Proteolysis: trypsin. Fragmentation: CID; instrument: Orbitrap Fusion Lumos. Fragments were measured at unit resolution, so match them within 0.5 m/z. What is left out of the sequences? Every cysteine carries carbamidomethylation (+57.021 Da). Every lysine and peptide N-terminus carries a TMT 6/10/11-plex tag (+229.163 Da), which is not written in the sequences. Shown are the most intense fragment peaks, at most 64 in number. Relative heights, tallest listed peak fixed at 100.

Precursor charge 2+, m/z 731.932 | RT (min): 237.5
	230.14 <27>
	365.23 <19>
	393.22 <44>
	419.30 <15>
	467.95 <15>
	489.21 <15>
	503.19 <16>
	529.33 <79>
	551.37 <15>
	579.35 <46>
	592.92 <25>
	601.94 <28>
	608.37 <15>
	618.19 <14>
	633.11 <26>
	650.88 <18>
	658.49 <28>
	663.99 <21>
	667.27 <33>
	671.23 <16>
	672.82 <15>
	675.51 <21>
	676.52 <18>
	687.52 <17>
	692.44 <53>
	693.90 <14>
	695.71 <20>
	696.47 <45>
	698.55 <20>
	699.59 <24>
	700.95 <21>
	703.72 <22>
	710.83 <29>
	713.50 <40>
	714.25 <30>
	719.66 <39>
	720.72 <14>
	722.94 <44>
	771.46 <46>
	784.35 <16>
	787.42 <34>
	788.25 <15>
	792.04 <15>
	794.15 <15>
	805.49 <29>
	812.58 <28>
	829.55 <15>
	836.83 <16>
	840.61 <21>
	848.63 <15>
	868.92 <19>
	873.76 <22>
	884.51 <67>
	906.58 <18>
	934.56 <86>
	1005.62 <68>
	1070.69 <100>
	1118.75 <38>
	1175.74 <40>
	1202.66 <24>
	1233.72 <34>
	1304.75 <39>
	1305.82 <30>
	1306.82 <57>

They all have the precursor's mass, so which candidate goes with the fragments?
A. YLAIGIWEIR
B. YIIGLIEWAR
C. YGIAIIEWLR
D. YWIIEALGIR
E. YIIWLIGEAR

Candidate D, YWIIEALGIR. A count of matched b and y ions gives 3 for A, 4 for B, 4 for C, 13 for D and 4 for E.

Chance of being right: 0.99
Peak identities:
mz,ion
1070.69,y9
934.56,b5
529.33,y5
1005.62,b6
884.51,y8
692.44,b3
579.35,b2
771.46,y7
722.94,prec-H2O(2+)
393.22,b1
1175.74,b8
1118.75,b7
787.42,b4-H2O
805.49,b4
658.49,y6
365.23,a1
906.58,a5
551.37,a2
788.25,b4-H2O iso1